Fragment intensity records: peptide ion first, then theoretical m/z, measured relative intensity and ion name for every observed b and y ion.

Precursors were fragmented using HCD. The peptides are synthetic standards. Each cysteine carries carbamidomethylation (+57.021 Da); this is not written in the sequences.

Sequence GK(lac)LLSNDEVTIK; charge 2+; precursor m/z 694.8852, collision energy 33
    147.113, 0.120 (y1+)
    258.145, 1.000 (b2+)
    260.197, 0.048 (y2+)
    343.198, 0.011 (b6++)
    361.245, 0.188 (y3+)
    371.229, 0.415 (b3+)
    460.313, 0.072 (y4+)
    484.313, 0.019 (b4+)
    571.345, 0.018 (b5+)
    589.356, 0.062 (y5+)
    704.383, 0.050 (y6+)
    818.425, 0.095 (y7+)
    905.457, 0.440 (y8+)
    1018.542, 0.393 (y9+)
    1131.626, 0.290 (y10+)

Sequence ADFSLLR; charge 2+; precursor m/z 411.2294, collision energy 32
    175.119, 0.302 (y1+)
    187.071, 0.292 (b2+)
    288.203, 0.201 (y2+)
    318.197, 0.095 (y5++)
    334.140, 0.029 (b3+)
    401.287, 0.383 (y3+)
    421.172, 0.009 (b4+)
    488.319, 0.918 (y4+)
    534.256, 0.002 (b5+)
    635.388, 1.000 (y5+)
    647.340, 0.009 (b6+)
    750.414, 0.288 (y6+)

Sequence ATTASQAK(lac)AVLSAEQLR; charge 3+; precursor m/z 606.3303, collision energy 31
    173.092, 0.068 (b2+)
    175.119, 1.000 (y1+)
    288.203, 0.501 (y2+)
    345.177, 0.007 (b4+)
    408.732, 0.032 (y7++)
    451.733, 0.009 (b9++)
    501.267, 0.012 (b10++)
    545.304, 0.095 (y4+)
    601.325, 0.007 (b12++)
    616.341, 0.063 (y5+)
    631.305, 0.036 (b7+)
    701.365, 0.008 (b14++)
    703.373, 0.287 (y6+)
    772.426, 0.008 (y14++)
    816.457, 0.206 (y7+)
    831.421, 0.025 (b8+)
    873.473, 0.008 (y16++)
    902.458, 0.011 (b9+)
    915.526, 0.084 (y8+)
    986.563, 0.096 (y9+)
    1186.679, 0.022 (y10+)

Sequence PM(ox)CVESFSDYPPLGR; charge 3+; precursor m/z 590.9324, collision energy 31
    175.119, 0.633 (y1+)
    221.642, 0.082 (y4++)
    232.140, 0.054 (y2+)
    245.095, 0.138 (b2+)
    270.169, 0.130 (y5++)
    345.224, 0.025 (y3+)
    351.700, 0.006 (y6++)
    405.126, 0.030 (b3+)
    442.277, 0.432 (y4+)
    526.264, 0.073 (y9++)
    539.330, 1.000 (y5+)
    634.301, 0.030 (y11++)
    702.393, 0.229 (y6+)
    817.420, 0.107 (y7+)
    904.452, 0.076 (y8+)
    1051.521, 0.083 (y9+)

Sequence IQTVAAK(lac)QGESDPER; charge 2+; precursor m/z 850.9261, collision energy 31
    175.119, 0.171 (y1+)
    242.150, 0.764 (b2+)
    304.162, 0.013 (y2+)
    343.198, 0.496 (b3+)
    401.214, 1.000 (y3+)
    442.266, 0.085 (b4+)
    485.272, 0.010 (b9++)
    513.303, 0.045 (b5+)
    516.241, 0.042 (y4+)
    559.260, 0.016 (y9++)
    584.340, 0.040 (b6+)
    593.309, 0.001 (b11++)
    594.778, 0.036 (y10++)
    603.273, 0.137 (y5+)
    630.297, 0.021 (y11++)
    679.831, 0.001 (y12++)
    730.355, 0.007 (y13++)
    732.316, 0.054 (y6+)
    784.456, 0.021 (b7+)
    789.337, 0.404 (y7+)
    794.384, 0.007 (y14++)
    917.396, 0.302 (y8+)
    1117.512, 0.318 (y9+)
    1185.611, 0.003 (b11+)
    1188.549, 0.435 (y10+)
    1259.586, 0.625 (y11+)
    1358.655, 0.138 (y12+)
    1459.702, 0.315 (y13+)
    1587.761, 0.003 (y14+)

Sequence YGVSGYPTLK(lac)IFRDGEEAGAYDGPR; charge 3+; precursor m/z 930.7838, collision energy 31
    165.100, 0.004 (y3++)
    175.119, 0.112 (y1+)
    221.092, 0.346 (b2+)
    272.172, 0.020 (y2+)
    320.160, 0.112 (b3+)
    329.193, 0.784 (y3+)
    368.175, 0.004 (y7++)
    403.693, 0.003 (y8++)
    407.193, 0.047 (b4+)
    444.220, 0.034 (y4+)
    464.214, 0.101 (b5+)
    607.283, 0.014 (y5+)
    627.277, 0.051 (b6+)
    678.321, 0.011 (y6+)
    696.811, 0.028 (y13++)
    724.330, 0.003 (b7+)
    735.342, 0.039 (y7+)
    770.345, 0.024 (y14++)
    806.379, 0.059 (y8+)
    826.887, 0.034 (y15++)
    926.945, 0.052 (y16++)
    928.465, 0.002 (b16++)
    935.422, 0.023 (y9+)
    938.462, 0.005 (b9+)
    983.487, 0.070 (y17++)
    1034.011, 0.047 (y18++)
    1064.464, 0.013 (y10+)
    1082.537, 1.000 (y19++)
    1121.486, 0.060 (y11+)
    1138.578, 0.009 (b10+)
    1164.069, 0.128 (y20++)
    1192.579, 0.180 (y21++)
    1236.095, 0.388 (y22++)
    1285.630, 0.010 (y23++)
    1314.141, 0.047 (y24++)
    1726.880, 0.003 (b15+)

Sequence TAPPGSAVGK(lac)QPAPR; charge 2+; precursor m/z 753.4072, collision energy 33
    173.092, 0.024 (b2+)
    175.119, 0.030 (y1+)
    270.145, 0.016 (b3+)
    272.172, 0.018 (y2+)
    343.209, 0.004 (y3+)
    424.219, 0.008 (b5+)
    440.262, 0.068 (y4+)
    568.320, 0.033 (y5+)
    618.838, 0.166 (y12++)
    667.365, 1.000 (y13++)
    768.436, 0.021 (y6+)
    825.458, 0.147 (y7+)
    924.526, 0.063 (y8+)
    995.563, 0.042 (y9+)
    1082.595, 0.031 (y10+)
    1139.617, 0.079 (y11+)
    1236.670, 0.214 (y12+)
    1333.722, 0.026 (y13+)

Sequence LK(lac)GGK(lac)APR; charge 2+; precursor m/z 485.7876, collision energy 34
    175.119, 0.132 (y1+)
    272.172, 0.059 (y2+)
    314.207, 0.052 (b2+)
    343.209, 0.040 (y3+)
    371.229, 0.015 (b3+)
    429.246, 0.134 (y7++)
    543.325, 0.071 (y4+)
    600.346, 0.072 (y5+)
    657.368, 1.000 (y6+)
    857.484, 0.182 (y7+)